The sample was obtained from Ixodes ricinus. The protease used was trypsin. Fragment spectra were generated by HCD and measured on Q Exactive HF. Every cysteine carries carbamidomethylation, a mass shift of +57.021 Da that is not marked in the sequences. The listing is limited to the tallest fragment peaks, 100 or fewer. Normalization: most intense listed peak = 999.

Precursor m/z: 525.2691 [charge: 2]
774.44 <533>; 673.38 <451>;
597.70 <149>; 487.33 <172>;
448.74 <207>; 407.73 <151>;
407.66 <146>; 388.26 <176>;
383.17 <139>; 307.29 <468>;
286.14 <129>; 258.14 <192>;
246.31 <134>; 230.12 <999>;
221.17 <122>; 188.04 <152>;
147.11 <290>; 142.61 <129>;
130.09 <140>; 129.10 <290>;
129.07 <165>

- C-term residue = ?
  Lysine, K.

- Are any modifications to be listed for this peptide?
  Yes. To be listed: oxidation on M3.

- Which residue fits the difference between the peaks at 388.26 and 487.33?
  Observed difference: 99.07. Matching residue: valine (V). Residue mass: 99.07.

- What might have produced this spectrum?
  AGM[+15.9949]TGEVLQK - 0.99

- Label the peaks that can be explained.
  {"b2": 129.07, "y1-H2O": 129.10, "y1-NH3": 130.09, "y1": 147.11, "y2-NH3": 258.14, "y3": 388.26, "y4": 487.33, "y6": 673.38, "y7": 774.44}

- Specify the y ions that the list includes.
  y1, y3, y4, y6 and y7.

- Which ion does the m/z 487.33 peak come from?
  The peak at m/z 487.33 belongs to y4, i.e. the last 4 residues (VLQK), charge 1+.

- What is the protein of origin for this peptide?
  Glucose-6-phosphate isomerase (A0A131Y210), residues 458 to 467 (shared; other genes: 3).

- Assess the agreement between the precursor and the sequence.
  Referenced to the computed m/z of 525.2684, the error is +1.3 ppm.